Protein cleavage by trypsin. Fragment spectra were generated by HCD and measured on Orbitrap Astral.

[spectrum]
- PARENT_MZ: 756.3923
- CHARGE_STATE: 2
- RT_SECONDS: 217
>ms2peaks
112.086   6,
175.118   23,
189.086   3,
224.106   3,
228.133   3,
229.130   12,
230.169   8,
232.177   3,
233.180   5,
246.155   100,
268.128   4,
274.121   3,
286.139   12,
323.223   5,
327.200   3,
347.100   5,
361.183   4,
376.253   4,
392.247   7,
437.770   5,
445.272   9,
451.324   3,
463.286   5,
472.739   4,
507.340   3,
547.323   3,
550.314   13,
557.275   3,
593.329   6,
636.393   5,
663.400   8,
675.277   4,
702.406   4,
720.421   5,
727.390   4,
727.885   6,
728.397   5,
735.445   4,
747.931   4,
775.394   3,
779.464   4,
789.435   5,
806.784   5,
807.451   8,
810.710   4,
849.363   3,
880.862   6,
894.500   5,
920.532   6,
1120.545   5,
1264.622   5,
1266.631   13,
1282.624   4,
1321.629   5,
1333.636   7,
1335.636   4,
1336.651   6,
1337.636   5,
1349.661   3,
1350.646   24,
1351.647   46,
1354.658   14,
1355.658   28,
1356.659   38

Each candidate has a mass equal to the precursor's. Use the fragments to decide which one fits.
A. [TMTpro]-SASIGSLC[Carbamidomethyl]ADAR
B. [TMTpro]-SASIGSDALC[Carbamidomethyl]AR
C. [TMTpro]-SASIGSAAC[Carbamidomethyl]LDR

A, that is, [TMTpro]-SASIGSLC[Carbamidomethyl]ADAR. b and y ion matches: 12 for A, 10 for B and 8 for C.

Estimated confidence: 99%
Fragment annotation:
* 175.118 = y(1) +R
* 246.155 = y(2) +A
* 361.183 = y(3) +D
* 1120.545 = y(11)
* 392.247 = b(1) +[TMTpro]-S
* 463.286 = b(2) +A
* 550.314 = b(3) +S
* 663.400 = b(4) +I
* 720.421 = b(5) +G
* 807.451 = b(6) +S
* 920.532 = b(7) +L
* 1266.631 = b(10) +C[Carbamidomethyl]AD
* 229.130 = y(2)-NH3
* 472.739 = y(9)-H2O++
* 445.272 = b(2)-H2O
* 702.406 = b(5)-H2O
* 789.435 = b(6)-H2O
* 274.121 = int(LC[Carbamidomethyl])
* 347.100 = int(C[Carbamidomethyl]AD)
* 112.086 = immonium R-NH3